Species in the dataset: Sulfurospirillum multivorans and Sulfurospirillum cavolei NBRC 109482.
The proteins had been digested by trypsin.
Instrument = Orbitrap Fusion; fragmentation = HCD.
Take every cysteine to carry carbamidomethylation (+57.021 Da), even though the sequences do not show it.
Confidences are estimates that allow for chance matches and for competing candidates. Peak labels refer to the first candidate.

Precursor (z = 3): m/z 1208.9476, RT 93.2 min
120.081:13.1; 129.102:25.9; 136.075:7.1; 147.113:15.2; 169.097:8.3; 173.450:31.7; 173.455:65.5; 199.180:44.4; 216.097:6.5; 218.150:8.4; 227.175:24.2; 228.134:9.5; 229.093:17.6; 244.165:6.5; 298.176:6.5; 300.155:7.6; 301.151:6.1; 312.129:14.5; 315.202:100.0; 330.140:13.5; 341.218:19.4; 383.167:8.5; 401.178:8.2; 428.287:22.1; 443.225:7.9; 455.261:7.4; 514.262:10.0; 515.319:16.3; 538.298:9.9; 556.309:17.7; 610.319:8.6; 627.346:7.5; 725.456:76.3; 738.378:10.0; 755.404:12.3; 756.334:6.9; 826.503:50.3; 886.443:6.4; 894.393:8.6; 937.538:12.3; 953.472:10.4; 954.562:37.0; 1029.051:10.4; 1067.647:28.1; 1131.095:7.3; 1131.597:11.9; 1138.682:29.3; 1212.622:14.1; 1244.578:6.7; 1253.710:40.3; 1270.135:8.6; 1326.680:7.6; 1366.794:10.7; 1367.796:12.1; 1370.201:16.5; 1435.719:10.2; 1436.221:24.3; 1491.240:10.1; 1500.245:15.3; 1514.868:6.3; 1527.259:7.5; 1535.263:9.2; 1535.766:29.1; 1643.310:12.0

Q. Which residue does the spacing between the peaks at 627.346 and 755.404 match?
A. Observed 128.058, residue mass 128.059, matched to glutamine (Q).

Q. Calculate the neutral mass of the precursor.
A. Computed: 3623.821 Da. Method: (m/z − 1.00728) × 3.

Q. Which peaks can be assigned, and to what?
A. 120.08 -> F immonium; 129.10 -> y1-H2O+; 136.08 -> Y immonium; 147.11 -> y1+; 169.10 -> internal-PA; 199.18 -> a2+; 216.10 -> internal-NT; 218.15 -> y2+; 227.18 -> b2+; 228.13 -> internal-IN; 229.09 -> internal-NN; 298.18 -> y3-NH3+; 300.16 -> internal-LDA; 301.15 -> internal-TAQ; 312.13 -> internal-NNT-H2O; 315.20 -> y3+; 330.14 -> internal-NNT; 341.22 -> b3+; 401.18 -> internal-NNTA; 428.29 -> y4+; 443.23 -> internal-INNT; 455.26 -> b4+; 515.32 -> y5+; 538.30 -> b5-H2O+; 556.31 -> b5+; 610.32 -> b6-NH3+; 627.35 -> b6+; 725.46 -> y7+; 738.38 -> b7-NH3+; 755.40 -> b7+; 826.50 -> y8+; 886.44 -> b8+; 937.54 -> y9-NH3+; 954.56 -> y9+; 1029.05 -> y19++; 1067.65 -> y10+; 1131.10 -> y21++; 1131.60 -> y21++ M+1; 1138.68 -> y11+; 1212.62 -> y22++; 1253.71 -> y12+; 1270.14 -> y23++; 1326.68 -> y24++; 1366.79 -> y13+; 1367.80 -> y13+ M+1; 1370.20 -> y25++; 1435.72 -> y26++; 1436.22 -> y26++ M+1; 1491.24 -> y27-NH3++; 1535.26 -> y28++; 1535.77 -> y28++ M+1

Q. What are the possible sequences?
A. IINNTAQMSLDYGFKDANDFLDALQTPLSLPAK
Confidence: 99%